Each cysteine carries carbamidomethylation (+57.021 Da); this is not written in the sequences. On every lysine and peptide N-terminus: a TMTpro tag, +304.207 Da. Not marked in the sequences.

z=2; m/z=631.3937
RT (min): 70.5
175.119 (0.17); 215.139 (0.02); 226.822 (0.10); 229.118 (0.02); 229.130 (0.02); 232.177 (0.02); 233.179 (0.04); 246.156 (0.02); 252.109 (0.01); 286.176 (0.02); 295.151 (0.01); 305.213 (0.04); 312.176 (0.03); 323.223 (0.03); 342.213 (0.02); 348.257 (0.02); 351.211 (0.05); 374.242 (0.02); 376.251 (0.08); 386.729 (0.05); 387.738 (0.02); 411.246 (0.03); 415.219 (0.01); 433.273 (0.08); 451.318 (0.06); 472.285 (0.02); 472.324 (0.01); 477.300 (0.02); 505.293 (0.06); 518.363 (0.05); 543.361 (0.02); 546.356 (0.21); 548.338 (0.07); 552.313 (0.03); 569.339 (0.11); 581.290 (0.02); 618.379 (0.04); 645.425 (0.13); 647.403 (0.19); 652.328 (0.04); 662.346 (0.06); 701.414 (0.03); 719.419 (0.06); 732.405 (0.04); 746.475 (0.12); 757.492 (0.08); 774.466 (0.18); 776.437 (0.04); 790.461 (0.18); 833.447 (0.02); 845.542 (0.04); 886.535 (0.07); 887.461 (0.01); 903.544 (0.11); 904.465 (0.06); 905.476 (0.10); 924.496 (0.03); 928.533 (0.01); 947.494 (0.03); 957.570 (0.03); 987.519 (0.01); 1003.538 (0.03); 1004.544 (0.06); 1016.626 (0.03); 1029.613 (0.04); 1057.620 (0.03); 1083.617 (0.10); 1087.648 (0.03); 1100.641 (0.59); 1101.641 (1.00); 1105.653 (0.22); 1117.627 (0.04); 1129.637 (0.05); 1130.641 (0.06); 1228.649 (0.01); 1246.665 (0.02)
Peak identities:
790.461,b5
175.119,y1
903.544,b6
757.492,y7
376.251,b1
886.535,y8
719.419,b4
505.293,b2
618.379,b3
305.213,whole tag
701.414,b4-H2O
1016.626,b7
477.300,a2
543.361,y5
348.257,a1
342.213,y3-NH3
246.156,y2
229.130,y2-NH3
472.324,y4
Peptide candidates:
#1 AELTAIIAR (99%)
PTMs: only the fixed ones
Chemical formula: C50[13C]7H101N13[15N]2O16
Monoisotopic mass: 1260.7726 Da
Mass error: +0.2 ppm
Intensity explained: 19%
Neutral mass: 1260.773 Da
Order not shown by the fragments: none
Looks chimeric with: AGLVELVEINHVHR (3+, m/z 630.70): y2 312.176, y3 411.246, b2 433.273, b3 546.356, b4 645.425, y5 662.346, b5 774.466, y8 1003.538

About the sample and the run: Digested with trypsin. MS instrument: Orbitrap Fusion Lumos.